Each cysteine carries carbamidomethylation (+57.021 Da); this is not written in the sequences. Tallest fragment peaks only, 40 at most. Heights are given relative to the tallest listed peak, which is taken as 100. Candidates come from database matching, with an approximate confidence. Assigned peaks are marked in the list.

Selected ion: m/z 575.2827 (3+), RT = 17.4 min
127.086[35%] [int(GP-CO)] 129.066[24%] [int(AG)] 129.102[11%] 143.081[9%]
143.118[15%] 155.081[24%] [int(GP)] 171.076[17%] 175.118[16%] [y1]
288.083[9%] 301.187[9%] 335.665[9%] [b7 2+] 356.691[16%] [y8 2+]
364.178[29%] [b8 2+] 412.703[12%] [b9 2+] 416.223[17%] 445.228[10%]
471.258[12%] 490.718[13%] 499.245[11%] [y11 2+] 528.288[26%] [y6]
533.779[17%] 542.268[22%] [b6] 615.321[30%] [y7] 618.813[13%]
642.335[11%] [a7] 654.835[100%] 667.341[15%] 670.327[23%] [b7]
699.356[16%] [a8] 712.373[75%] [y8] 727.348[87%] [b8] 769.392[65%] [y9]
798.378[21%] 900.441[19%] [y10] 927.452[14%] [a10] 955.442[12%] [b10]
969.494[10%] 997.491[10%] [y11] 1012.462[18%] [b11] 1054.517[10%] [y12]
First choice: RGEAGAQGPMGPSGPAGAR, probability 0.99
PTMs: none
Theoretical neutral mass: 1722.8220 Da
Error: +2.5 ppm
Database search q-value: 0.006
From protein: Collagen alpha-1(II) chain (COL2A1, P02458)
Position in protein: 1088-1106
Stretches of unproven order: R1-A6, G14-A18

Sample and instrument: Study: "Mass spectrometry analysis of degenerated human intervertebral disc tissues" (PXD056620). Species sampled: Homo sapiens. Degenerated human intervertebral disc tissues from patients undergoing surgery for low back pain were graded histologically as mild or severe degeneration. Label-free proteomics compared protein abundance between the two groups, with matched plasma also analysed. Sample conditions: material: intervertebral disc; clinical group: degenerative disc disease. Digested with trypsin. Setup: Q Exactive HF, HCD.